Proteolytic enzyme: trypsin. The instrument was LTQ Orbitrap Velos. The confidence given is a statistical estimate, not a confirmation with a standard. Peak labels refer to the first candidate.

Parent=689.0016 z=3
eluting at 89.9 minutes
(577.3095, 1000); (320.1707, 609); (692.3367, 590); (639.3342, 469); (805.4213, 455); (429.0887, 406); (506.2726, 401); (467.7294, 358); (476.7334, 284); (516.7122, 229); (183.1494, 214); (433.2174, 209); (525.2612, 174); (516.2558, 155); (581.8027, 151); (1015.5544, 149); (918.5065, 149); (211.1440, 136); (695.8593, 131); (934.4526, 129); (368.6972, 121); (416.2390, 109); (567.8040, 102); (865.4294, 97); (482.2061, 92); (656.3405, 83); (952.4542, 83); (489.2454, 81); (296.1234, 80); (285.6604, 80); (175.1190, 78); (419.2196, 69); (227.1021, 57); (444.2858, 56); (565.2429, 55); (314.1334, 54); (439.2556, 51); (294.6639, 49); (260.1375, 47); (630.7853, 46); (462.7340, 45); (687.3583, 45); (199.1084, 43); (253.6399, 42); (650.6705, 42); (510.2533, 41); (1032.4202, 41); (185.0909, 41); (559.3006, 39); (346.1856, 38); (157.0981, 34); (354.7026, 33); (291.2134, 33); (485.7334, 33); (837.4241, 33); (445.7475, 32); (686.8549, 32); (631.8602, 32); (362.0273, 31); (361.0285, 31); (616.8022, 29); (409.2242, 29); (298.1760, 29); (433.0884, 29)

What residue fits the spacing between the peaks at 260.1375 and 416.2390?
The spacing comes out at 156.1015. That corresponds to arginine (R), residue mass 156.1011.

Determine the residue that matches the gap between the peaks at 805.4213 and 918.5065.
The separation is 113.0852, consistent with leucine or isoleucine (L/I) at residue mass 113.0841.

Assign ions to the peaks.
175.12 -> y1+ +R; 409.22 -> y3+ +FS; 506.27 -> y4+ +P; 253.64 -> y4++; 577.31 -> y5+ +A; 692.34 -> y6+ +D; 805.42 -> y7+ +L; 918.51 -> y8+ +L; 1015.55 -> y9+ +P; 260.14 -> b1+ +(+144.10)-D; 416.24 -> b2+ +R; 285.66 -> b4++ +PG; 482.21 -> b7++ +S(+79.97)PE; 630.79 -> b10++ +SPL; 489.25 -> y4-NH3+; 559.30 -> y5-H2O+; 639.33 -> b5-H3PO4+; 320.17 -> b5-H3PO4++; 368.70 -> b6-H3PO4++; 865.43 -> b7-H3PO4+; 433.22 -> b7-H3PO4++; 952.45 -> b8-H3PO4+; 1032.42 -> b8-H2O+; 476.73 -> b8-H3PO4++; 516.71 -> b8-H2O++; 525.26 -> b9-H3PO4++; 565.24 -> b9-H2O++; 581.80 -> b10-H3PO4++; 695.86 -> b12-H3PO4++; 656.34 -> parent-H3PO4+++; 157.10 -> internal-SP-CO; 183.15 -> internal-PL-CO; 185.09 -> internal-SP; 199.11 -> internal-PE-CO; 211.14 -> internal-PL; 227.10 -> internal-PE; 296.12 -> internal-PES-H2O; 298.18 -> internal-SPL; 314.13 -> internal-PES; 439.26 -> internal-PLLD

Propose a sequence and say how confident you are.
(+144.10)-DRPGS(+79.97)PESPLLDAPFSR
Assignment confidence: 99%

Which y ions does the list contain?
y1, y3, y4, y5, y6, y7, y8 and y9.

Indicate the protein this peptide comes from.
Protein Shroom3 (SHROOM3, Q8TF72), residues 906 to 922.